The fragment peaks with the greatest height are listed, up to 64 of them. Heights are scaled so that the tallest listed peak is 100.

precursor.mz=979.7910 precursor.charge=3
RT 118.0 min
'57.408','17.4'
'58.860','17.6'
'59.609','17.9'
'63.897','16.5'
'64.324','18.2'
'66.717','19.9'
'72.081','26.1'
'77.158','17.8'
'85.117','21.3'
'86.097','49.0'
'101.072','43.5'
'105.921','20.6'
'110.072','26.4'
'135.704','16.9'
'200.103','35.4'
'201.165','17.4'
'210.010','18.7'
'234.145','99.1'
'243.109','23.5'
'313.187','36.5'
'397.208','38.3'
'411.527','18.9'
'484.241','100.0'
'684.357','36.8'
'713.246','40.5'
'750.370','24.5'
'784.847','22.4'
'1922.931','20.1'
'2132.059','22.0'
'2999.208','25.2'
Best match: SSHPIEVDC[Carbamidomethyl]PDSNQIAQIFDSISYSK
Chance of being right: 0.60
Measured neutral mass: 2936.351 Da
Peaks accounted for: {"234.145": "y2", "397.208": "y3", "484.241": "y4", "684.357": "y6", "750.370": "b7", "200.103": "AQ internal", "243.109": "NQ internal", "313.187": "QIA internal", "72.081": "Imm-V", "86.097": "Imm-L/I", "101.072": "Imm-Q", "110.072": "Imm-H"}

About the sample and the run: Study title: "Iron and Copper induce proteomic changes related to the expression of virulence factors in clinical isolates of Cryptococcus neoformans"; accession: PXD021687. Origin (species): Cryptococcus neoformans VNI. Sample conditions: strain: clinical isolate 2807 (VNI); material: cytoplasmic protein extract of yeast cells; medium: minimal medium. enzyme=trypsin. The instrument was Q Exactive HF.